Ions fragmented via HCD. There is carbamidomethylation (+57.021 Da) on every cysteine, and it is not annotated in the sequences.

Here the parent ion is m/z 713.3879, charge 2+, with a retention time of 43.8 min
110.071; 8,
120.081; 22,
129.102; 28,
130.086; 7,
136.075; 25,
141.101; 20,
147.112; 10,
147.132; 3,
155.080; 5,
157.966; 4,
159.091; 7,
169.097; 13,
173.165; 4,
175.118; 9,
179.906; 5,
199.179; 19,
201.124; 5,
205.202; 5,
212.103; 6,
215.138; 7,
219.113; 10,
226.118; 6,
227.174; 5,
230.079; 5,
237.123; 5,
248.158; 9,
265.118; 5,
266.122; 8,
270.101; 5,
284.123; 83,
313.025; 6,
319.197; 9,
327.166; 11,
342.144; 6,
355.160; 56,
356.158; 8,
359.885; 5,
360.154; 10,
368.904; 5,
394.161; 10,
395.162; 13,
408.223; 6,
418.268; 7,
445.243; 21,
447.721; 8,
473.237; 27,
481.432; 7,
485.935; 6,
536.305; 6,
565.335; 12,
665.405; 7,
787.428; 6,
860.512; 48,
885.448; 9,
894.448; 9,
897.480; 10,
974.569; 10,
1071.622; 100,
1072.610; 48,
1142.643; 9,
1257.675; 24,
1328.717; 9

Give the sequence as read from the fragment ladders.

A neutral mass of 1424.761 Da follows from the precursor at m/z 713.3879 with charge 2+.

y ladder from the C-terminus, baseline water + proton = 19.018:
y1 147.112: +128.094 = K
y2 248.158: +101.046 = T
y3 319.197: +71.039 = A
y4 418.268: +99.071 = V
y5 565.335: +147.067 = F
y 860.512: +295.177 = a stretch that the mass alone does not identify
y 974.569: +114.057 = N
y 1071.622: +97.053 = P
y 1142.643: +71.021 = A
y 1257.675: +115.032 = D
y 1328.717: +71.042 = A
Step from the final y ion to the whole peptide (MH+): 97.05 = P

Stepping through the b ions from the N-terminus, beginning from a proton (1.007):
b2 169.097: +168.090 = a gap consistent with A + P
b3 284.123: +115.026 = D
b4 355.160: +71.037 = A

That gives PADAPN<295.177>FVATK; these steps do not settle the rest.

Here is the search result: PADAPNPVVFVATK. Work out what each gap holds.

- PVV: calculated 295.190, observed 295.177
Its calculated mass is 1424.766 Da, and the precursor gives 1424.761.

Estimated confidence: confident
Peak annotations: 120.081 = immonium F, 129.102 = y1-H2O, 130.086 = y1-NH3, 141.101 = a2, 147.112 = y1, 169.097 = b2, 212.103 = internal-PN, 248.158 = y2, 284.123 = b3, 319.197 = y3, 327.166 = a4, 355.160 = b4, 408.223 = internal-PNPV, 418.268 = y4, 536.305 = y10^2+, 565.335 = y5, 860.512 = y8, 974.569 = y9, 1071.622 = y10, 1142.643 = y11, 1257.675 = y12, 1328.717 = y13